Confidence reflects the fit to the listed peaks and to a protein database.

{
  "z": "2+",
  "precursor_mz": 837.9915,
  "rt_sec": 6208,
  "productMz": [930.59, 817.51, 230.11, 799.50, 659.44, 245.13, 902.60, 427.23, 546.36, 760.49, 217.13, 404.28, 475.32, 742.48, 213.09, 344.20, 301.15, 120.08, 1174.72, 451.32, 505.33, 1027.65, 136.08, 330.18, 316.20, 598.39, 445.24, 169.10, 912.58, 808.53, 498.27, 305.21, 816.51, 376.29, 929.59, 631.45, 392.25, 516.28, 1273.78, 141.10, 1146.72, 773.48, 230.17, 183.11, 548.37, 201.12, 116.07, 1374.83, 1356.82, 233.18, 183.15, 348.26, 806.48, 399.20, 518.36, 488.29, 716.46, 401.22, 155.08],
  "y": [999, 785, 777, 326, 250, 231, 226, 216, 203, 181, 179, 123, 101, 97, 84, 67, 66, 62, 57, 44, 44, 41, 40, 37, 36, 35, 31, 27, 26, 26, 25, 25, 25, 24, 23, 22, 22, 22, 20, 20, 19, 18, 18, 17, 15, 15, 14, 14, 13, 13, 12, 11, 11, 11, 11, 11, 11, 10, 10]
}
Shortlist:
- (+304.21)-VAALTGLPFVTAPN (confident)
Elemental formula: C72[13C]7H128N16[15N]2O21
Theoretical neutral mass: 1673.9677 Da
Error: +0.4 ppm
Explained intensity: 87%
Cleavages seen: 12 of 13
Protein: Fumarate hydratase, mitochondrial (Fh, P14408)
Protein positions: 294-307
Taxon: Rattus norvegicus
Observed mass: 1673.968 Da
Order taken from the database: P13-N14
Fragment assignments:
mz,ion
120.08,Imm-F
141.10,int. AP-CO
169.10,int. AP
183.11,int. VT-H2O
201.12,int. VT
213.09,y2-NH3
217.13,int. PF-CO
230.11,y2
245.13,int. PF
301.15,y3
305.21,whole tag
344.20,int. PFV
376.29,a1
404.28,b1
445.24,int. PFVT
475.32,b2
516.28,int. PFVTA
518.36,a3
546.36,b3
631.45,a4
659.44,b4
742.48,b5-H2O
760.49,b5
799.50,b6-H2O
817.51,b6
902.60,a7
912.58,b7-H2O
930.59,b7
1027.65,b8
1146.72,a9
1174.72,b9
1273.78,b10
1356.82,b11-H2O
1374.83,b11

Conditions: Derived from Rattus norvegicus. Recorded for this sample: material: hippocampus; time: aged (70 weeks old at start); tmt mix: ethanol gavage and water gavage rats; fraction: 20. Protein digestion was performed with trypsin. The data come from Q Exactive HF.